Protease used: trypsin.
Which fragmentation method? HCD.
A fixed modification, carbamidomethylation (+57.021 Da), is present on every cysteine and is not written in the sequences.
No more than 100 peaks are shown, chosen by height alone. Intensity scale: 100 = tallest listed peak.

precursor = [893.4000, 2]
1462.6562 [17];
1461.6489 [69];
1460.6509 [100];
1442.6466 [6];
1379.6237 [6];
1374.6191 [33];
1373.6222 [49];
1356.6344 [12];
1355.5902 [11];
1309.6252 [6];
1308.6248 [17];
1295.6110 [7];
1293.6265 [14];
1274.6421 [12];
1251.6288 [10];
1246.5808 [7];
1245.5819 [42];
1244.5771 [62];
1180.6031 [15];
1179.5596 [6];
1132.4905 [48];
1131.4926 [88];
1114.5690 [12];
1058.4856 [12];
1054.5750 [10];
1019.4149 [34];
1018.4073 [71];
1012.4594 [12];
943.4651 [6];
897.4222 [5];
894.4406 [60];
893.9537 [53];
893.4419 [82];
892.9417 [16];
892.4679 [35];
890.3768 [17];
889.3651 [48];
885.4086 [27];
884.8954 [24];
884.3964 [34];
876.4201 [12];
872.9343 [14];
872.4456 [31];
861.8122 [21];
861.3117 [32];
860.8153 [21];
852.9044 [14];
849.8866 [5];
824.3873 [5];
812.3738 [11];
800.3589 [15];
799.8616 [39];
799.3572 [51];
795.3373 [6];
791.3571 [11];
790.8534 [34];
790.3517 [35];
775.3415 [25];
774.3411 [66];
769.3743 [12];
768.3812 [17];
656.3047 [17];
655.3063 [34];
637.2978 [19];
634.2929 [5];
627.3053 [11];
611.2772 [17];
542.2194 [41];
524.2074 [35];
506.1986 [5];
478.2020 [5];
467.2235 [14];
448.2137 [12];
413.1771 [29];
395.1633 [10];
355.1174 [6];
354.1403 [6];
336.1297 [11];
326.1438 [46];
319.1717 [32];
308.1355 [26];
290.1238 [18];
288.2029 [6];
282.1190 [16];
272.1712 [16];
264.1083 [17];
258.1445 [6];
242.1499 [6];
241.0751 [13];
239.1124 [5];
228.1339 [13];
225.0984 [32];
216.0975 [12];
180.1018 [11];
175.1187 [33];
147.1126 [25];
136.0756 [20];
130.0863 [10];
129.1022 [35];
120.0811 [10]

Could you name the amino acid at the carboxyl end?
Arginine, symbol R.

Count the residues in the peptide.
15 residues long.

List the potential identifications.
1. STHSELLEDYYQ[+0.9840]SGR, 0.99

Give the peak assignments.
| m/z | ion |
|---|---|
| 136.08 | immonium Y |
| 175.12 | y1 |
| 225.10 | int(HS) |
| 239.11 | int(TH) |
| 308.14 | b3-18 |
| 319.17 | y3 |
| 326.14 | b3 |
| 336.13 | int(HSE-18) |
| 354.14 | int(HSE) |
| 395.16 | b4-18 |
| 413.18 | b4 |
| 448.21 | y4 |
| 467.22 | int(HSEL) |
| 524.21 | b5-18 |
| 542.22 | b5 |
| 611.28 | y5 |
| 627.31 | a6 |
| 637.30 | b6-18 |
| 655.31 | b6 |
| 656.30 | b6 isotope |
| 768.38 | b7 |
| 774.34 | y6 |
| 775.34 | y6 isotope |
| 790.35 | y13-18(2+) |
| 790.85 | y13-18(2+) isotope |
| 791.36 | y13-18(2+) 2nd isotope |
| 799.36 | y13(2+) |
| 799.86 | y13(2+) isotope |
| 800.36 | y13(2+) 2nd isotope |
| 849.89 | y14(2+) |
| 884.40 | p-18(2+) |
| 884.90 | p-18(2+) isotope |
| 889.37 | y7 |
| 897.42 | b8 |
| 1012.46 | b9 |
| 1018.41 | y8 |
| 1019.41 | y8 isotope |
| 1131.49 | y9 |
| 1132.49 | y9 isotope |
| 1244.58 | y10 |
| 1245.58 | y10 isotope |
| 1246.58 | y10 2nd isotope |
| 1373.62 | y11 |
| 1374.62 | y11 isotope |
| 1442.65 | y12-18 |
| 1460.65 | y12 |
| 1461.65 | y12 isotope |
| 1462.66 | y12 2nd isotope |